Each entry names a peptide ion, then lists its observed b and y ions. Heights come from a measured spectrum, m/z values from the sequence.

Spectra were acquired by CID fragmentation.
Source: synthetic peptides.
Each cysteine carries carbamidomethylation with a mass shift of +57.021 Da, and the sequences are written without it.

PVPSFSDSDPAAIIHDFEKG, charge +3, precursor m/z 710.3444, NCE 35
480.245,"2" <y_4>
528.282,"1" <b_5>
595.272,"2" <y_5>
599.317,"7" <y_11^2+>
615.314,"1" <b_6>
732.331,"3" <y_6>
757.860,"1" <y_14^2+>
801.376,"4" <y_15^2+>
825.394,"1" <b_16^2+>
845.415,"3" <y_7>
874.910,"4" <y_16^2+>
918.426,"3" <y_17^2+>
932.400,"3" <b_9>
958.499,"4" <y_8>
963.449,"5" <b_18^2+>
966.952,"100" <y_18^2+>
1197.626,"3" <y_11>

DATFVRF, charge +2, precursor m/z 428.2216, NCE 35
166.086,"14" <y_1>
187.071,"30" <b_2>
284.666,"1" <y_4^2+>
288.119,"48" <b_3>
322.187,"25" <y_2>
335.190,"46" <y_5^2+>
345.682,"8" <b_6^2+>
370.708,"2" <y_6^2+>
421.256,"47" <y_3>
435.187,"3" <b_4>
534.256,"12" <b_5>
568.324,"94" <y_4>
669.372,"100" <y_5>
690.357,"35" <b_6>

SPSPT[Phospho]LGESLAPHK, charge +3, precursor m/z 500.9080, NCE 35
147.113,"3" <y_1>
185.092,"26" <b_2>
226.634,"5" <y_4^2+>
272.124,"8" <b_3>
283.176,"5" <y_5^2+>
284.172,"8" <y_2>
326.692,"27" <y_6^2+>
369.177,"6" <b_4>
381.224,"35" <y_3>
391.214,"6" <y_7^2+>
419.725,"15" <y_8^2+>
452.262,"50" <y_4>
476.267,"40" <y_9^2+>
550.191,"3" <b_5>
565.346,"18" <y_5>
566.774,"40" <y_10^2+>
615.300,"64" <y_11^2+>
652.378,"37" <y_6>
658.816,"100" <y_12^2+>
663.275,"5" <b_6>
677.806,"13" <b_13^2+>
707.342,"6" <y_13^2+>
720.296,"3" <b_7>
781.420,"3" <y_7>
838.442,"8" <y_8>
849.339,"5" <b_8>
936.371,"5" <b_9>
951.526,"2" <y_9>